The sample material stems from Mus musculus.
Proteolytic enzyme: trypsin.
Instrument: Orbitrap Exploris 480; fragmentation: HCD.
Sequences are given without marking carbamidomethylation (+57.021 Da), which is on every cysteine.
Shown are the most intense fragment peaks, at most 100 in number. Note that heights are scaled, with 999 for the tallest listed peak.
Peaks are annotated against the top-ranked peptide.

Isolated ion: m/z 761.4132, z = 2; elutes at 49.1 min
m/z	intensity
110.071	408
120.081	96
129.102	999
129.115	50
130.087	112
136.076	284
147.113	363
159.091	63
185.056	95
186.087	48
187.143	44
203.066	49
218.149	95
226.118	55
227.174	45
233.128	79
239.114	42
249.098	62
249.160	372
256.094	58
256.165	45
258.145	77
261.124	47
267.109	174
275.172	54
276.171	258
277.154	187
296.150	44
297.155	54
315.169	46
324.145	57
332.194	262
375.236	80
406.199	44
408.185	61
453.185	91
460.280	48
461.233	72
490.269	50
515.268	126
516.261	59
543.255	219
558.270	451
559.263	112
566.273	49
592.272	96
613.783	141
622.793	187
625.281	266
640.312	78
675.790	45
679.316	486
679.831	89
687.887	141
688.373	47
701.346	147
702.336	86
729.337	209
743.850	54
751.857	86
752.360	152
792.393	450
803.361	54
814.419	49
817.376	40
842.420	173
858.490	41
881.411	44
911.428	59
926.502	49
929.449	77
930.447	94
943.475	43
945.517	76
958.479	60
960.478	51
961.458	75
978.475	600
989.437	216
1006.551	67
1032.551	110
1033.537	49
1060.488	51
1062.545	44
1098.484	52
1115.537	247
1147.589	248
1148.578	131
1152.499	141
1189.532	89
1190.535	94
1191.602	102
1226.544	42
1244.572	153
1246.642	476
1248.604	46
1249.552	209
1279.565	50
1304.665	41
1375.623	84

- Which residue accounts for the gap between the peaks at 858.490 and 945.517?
  Gap 87.027: serine (S), residue mass 87.032.

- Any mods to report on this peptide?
  The answer is no.

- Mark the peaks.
  147.113 y(1) | 218.149 y(2) | 460.280 y(4) | 858.490 y(8) | 945.517 y(9) | 1032.551 y(10) | 1147.589 y(11) | 1246.642 y(12) | 687.887 y(13)²⁺ | 276.171 b(2) | 375.236 b(3) | 490.269 b(4) | 1062.545 b(10) | 1191.602 b(11) | 1304.665 b(12) | 688.373 b(13)²⁺ | 129.102 y(1)-H2O | 130.087 y(1)-NH3 | 120.081 imm F

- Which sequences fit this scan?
  FKVDSSGEIVELAK - confident
Probable second peptide in the scan: YLEHWLSMEGQK (2+), giving 275.172 y(2) | 277.154 b(2) | 332.194 y(3) | 406.199 b(3) | 461.233 y(4) | 543.255 b(4) | 592.272 y(5) | 729.337 b(5) | 792.393 y(7) | 842.420 b(6) | 929.449 b(7) | 978.475 y(8) | 1060.488 b(8) | 1115.537 y(9) | 1189.532 b(9) | 1244.572 y(10)